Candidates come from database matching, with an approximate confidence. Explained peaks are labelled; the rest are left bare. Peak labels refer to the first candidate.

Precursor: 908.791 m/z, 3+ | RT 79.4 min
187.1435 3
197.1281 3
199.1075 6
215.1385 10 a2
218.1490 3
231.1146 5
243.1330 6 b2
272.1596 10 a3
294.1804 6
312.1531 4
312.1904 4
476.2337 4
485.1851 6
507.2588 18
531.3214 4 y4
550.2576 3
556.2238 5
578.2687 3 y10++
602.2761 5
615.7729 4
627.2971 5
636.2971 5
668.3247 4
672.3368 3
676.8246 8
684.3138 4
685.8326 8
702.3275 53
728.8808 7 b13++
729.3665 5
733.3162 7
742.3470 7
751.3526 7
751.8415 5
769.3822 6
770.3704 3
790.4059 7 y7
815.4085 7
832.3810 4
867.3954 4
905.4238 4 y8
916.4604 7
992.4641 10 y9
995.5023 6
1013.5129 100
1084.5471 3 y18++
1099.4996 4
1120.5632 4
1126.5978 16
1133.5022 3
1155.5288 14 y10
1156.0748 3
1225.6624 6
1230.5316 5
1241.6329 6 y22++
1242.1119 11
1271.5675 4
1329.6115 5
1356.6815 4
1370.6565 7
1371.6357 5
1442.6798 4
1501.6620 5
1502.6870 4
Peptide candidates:
* LEGDAALNRLFQQIYSDGSDEVKR: good, 90%
Elemental formula: C117H186N34O41
Monoisotopic mass: 2723.3515 Da
Bonds covered: 8 of 23
Protein's organism: Homo sapiens

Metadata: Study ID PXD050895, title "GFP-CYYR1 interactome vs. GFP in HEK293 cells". The sample is from Homo sapiens. Sample conditions: strain: HEK293; material: cell lysate; extract: GFP-Trap affinity pull-down. Peptides were produced with trypsin as the protease. Fragmentation was carried out by HCD, with Q Exactive HF-X as the instrument.